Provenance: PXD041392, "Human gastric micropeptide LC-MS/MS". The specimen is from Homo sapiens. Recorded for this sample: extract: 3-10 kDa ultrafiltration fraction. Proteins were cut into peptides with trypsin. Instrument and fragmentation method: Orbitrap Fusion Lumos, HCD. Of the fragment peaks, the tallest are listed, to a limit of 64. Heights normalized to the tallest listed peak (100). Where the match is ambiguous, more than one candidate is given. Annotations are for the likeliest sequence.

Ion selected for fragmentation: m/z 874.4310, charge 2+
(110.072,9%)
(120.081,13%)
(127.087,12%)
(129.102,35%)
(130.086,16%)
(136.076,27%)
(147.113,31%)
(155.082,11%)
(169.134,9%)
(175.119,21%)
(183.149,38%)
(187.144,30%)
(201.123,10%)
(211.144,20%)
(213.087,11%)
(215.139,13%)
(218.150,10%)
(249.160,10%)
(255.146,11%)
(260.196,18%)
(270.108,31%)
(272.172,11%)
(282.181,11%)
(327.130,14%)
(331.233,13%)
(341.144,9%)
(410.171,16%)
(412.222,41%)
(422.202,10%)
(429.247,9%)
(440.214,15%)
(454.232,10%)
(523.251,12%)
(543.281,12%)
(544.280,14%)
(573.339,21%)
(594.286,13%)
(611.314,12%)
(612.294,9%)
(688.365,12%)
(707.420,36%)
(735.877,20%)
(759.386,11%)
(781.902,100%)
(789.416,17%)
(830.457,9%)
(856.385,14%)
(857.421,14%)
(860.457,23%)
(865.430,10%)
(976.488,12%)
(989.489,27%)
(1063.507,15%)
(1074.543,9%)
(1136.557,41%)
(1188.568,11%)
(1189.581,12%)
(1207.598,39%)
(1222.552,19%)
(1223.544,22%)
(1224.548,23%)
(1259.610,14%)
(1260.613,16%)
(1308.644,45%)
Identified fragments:
| m/z | ion |
|---|---|
| 147.11 | y1 +K |
| 260.20 | y2 +I |
| 331.23 | y3 +A |
| 573.34 | y5 +NQ |
| 688.37 | y6 +D |
| 789.42 | y7 +T |
| 989.49 | y9 +EA |
| 1136.56 | y10 +F |
| 1207.60 | y11 +A |
| 1308.64 | y12 +T |
| 155.08 | b2 +GP |
| 270.11 | b3 +D |
| 327.13 | b4 +G |
| 440.21 | b5 +L |
| 612.29 | b7 +TA |
| 129.10 | y1-H2O |
| 130.09 | y1-NH3 |
| 1189.58 | y11-H2O |
| 422.20 | b5-H2O |
| 523.25 | b6-H2O |
| 594.29 | b7-H2O |
| 127.09 | a2 |
| 412.22 | a5 |
| 865.43 | parent-H2O(2+) |
| 120.08 | imm(F) |
Proposed sequence: GPDGLTAFEATDNQAIK, probability 0.99
Formula: C75H118N20O28 | Mass error: +2.9 ppm | Intensity explained: 43% | Bonds covered: 13 of 16 | Source protein: Myotrophin (MTPN, P58546) | Precursor neutral mass: 1746.847 Da